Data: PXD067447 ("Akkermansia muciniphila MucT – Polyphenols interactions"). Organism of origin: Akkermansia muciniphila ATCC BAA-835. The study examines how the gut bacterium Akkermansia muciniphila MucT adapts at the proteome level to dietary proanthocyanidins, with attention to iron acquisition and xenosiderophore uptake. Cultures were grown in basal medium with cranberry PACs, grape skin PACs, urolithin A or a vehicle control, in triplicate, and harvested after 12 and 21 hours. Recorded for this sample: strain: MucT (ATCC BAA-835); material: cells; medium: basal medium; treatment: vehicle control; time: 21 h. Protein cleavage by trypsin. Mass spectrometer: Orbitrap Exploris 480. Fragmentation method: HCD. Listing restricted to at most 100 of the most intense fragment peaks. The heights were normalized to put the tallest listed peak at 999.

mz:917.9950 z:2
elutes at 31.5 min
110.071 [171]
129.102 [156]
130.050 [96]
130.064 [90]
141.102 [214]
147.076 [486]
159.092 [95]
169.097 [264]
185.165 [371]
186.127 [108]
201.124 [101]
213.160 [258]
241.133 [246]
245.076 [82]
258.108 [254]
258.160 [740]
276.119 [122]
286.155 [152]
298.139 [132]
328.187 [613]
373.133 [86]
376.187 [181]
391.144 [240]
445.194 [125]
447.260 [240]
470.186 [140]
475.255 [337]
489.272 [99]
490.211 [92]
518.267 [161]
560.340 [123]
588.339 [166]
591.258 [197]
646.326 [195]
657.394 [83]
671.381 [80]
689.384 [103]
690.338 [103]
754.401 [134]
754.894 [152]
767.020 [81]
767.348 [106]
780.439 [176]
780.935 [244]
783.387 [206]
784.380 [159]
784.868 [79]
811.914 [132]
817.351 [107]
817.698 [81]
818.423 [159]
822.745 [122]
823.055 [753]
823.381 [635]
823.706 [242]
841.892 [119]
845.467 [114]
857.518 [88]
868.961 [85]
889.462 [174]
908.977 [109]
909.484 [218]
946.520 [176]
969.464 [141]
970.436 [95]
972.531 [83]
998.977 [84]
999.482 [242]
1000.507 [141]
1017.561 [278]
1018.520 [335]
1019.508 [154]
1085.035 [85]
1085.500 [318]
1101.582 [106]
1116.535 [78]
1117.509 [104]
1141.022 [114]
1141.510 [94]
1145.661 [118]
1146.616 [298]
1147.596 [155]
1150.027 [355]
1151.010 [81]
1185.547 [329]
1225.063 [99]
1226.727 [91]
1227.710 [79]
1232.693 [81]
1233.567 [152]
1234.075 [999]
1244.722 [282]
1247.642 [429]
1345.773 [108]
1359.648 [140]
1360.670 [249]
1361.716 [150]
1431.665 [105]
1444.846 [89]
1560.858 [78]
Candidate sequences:
- VLDFLTKEAKVTVDEQ: 99%
Molecular formula: C82H135N19O28 | Precursor mass error: +1.7 ppm | Explained intensity: 43% | Cleavages seen: 14 of 15 | From protein: Trigger factor (tig, B2UQZ3) | Position in protein: 421-436
Explained peaks:
* 130.050 = y1-17
* 147.076 = y1
* 185.165 = a2
* 213.160 = b2
* 258.108 = y2-18
* 276.119 = y2
* 328.187 = b3
* 373.133 = y3-18
* 376.187 = int. LDF
* 391.144 = y3
* 445.194 = int. TVDE
* 447.260 = a4
* 475.255 = b4
* 489.272 = int. LDFL
* 490.211 = y4
* 560.340 = a5
* 588.339 = b5
* 591.258 = y5
* 671.381 = b6-18
* 689.384 = b6
* 690.338 = y6
* 754.401 = y13^2+
* 780.439 = b14^2+
* 780.935 = b14^2+ iso1
* 811.914 = y14^2+
* 818.423 = y7
* 889.462 = y8
* 908.977 = precursor-18^2+
* 909.484 = precursor-17^2+
* 946.520 = b8
* 1000.507 = y9-18
* 1017.561 = b9
* 1018.520 = y9
* 1145.661 = b10
* 1146.616 = y10
* 1226.727 = b11-18
* 1227.710 = b11-17
* 1244.722 = b11
* 1247.642 = y11
* 1345.773 = b12
* 1444.846 = b13
Likely co-fragmented peptide: WVPAEGDTTINHAGWFWHQGQASR, charge 3, m/z 917.77; its peaks: b2 286.155, y5 518.267, y6 646.326, y7 783.387, y8 969.464, y9 1116.535